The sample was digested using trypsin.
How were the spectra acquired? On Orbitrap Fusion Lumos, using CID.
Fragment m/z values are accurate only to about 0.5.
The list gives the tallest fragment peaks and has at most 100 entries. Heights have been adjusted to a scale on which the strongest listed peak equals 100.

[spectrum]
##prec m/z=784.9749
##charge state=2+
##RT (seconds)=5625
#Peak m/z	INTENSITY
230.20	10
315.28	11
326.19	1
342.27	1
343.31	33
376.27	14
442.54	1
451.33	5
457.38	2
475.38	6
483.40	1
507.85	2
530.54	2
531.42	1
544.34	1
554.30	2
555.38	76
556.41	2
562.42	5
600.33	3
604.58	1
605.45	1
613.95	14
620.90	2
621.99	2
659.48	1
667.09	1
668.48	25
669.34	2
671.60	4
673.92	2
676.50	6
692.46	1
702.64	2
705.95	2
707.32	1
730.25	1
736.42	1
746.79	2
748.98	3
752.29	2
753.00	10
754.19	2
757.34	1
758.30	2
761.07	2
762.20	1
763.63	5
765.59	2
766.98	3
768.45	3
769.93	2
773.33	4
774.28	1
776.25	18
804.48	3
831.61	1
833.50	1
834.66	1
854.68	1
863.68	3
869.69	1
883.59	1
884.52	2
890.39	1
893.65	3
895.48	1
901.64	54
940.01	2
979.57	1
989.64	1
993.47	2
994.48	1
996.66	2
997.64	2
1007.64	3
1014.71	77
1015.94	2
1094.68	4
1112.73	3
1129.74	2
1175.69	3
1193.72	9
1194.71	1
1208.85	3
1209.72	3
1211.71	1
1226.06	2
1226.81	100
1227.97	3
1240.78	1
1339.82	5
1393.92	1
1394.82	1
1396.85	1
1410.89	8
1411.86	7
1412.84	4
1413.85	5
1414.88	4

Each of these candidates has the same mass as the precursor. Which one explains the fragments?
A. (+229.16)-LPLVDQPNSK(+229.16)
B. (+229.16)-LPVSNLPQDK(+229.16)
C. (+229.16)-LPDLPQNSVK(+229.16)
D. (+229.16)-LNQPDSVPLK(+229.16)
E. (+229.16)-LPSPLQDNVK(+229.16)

Pick C, (+229.16)-LPDLPQNSVK(+229.16).

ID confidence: 99%
Annotation: 1226.81: y(9), 1014.71: y(7), 555.38: b(3), 901.64: y(6), 343.31: b(1), 668.48: b(4), 776.25: prec-H2O++, 613.95: y(9)++, 376.27: y(1), 315.28: a(1), 1193.72: b(9), 676.50: y(4), 475.38: y(2), 562.42: y(3), 451.33: y(6)++, 1094.68: b(8), 1209.72: y(9)-NH3, 1112.73: y(8)-NH3, 804.48: y(5), 893.65: b(6), 1227.97: y(9) iso1, 1007.64: b(7), 1208.85: y(9)-H2O, 1175.69: b(9)-H2O, 1129.74: y(8), 507.85: y(7)++, 996.66: y(7)-H2O, 765.59: b(5), 669.34: b(4) iso1, 556.41: b(3) iso1, 1194.71: b(9) iso1